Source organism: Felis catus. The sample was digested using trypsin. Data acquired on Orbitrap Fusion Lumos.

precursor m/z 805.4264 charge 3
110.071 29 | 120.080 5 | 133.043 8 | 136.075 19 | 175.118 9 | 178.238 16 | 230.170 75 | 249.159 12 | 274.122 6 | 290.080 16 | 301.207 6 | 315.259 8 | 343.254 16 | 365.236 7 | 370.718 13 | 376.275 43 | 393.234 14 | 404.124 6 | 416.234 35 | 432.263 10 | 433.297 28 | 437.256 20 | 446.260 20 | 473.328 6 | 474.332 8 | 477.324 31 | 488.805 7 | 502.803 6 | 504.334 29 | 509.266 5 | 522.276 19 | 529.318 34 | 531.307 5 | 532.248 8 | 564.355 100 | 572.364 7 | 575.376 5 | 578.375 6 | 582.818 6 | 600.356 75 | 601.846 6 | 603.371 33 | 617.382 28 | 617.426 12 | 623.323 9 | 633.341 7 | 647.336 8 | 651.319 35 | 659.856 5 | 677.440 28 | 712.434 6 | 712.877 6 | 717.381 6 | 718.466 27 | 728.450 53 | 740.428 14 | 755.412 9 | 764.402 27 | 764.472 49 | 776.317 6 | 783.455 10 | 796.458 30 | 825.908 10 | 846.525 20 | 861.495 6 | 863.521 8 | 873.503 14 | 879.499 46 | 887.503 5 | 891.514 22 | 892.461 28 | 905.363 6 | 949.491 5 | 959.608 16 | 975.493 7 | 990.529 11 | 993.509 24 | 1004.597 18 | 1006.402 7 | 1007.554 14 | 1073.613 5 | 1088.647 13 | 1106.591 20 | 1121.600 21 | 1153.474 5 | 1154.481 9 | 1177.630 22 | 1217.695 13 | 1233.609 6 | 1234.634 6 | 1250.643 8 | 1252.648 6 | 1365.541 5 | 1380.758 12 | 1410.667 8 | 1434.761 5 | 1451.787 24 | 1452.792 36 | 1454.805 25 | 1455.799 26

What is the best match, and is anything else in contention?
1. ADLAK(tmt)YIC(cam)ENQDSISTK(tmt), 99%

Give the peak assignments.
immonium C(cam) = 133.043, immonium Y = 136.075, cleaved tag = 230.170, y1 = 376.275, int(C(cam)EN) = 404.124, b6-18(2+) = 437.256, b6(2+) = 446.260, y2 = 477.324, b7(2+) = 502.803, y3 = 564.355, b8(2+) = 582.818, b9(2+) = 647.336, y4 = 677.440, b5 = 728.450, y5 = 764.472, b12(2+) = 825.908, y6-18 = 861.495, a6 = 863.521, b6-18 = 873.503, y6 = 879.499, b6 = 891.514, y7-17 = 990.529, b7 = 1004.597, y7 = 1007.554, y8 = 1121.600, y9-17 = 1233.609, y9 = 1250.643, y10 = 1410.667

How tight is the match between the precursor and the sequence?
Theory gives m/z 805.4261; the error is then +0.4 ppm.

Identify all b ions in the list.
b5, b6, b7, b8, b9 and b12.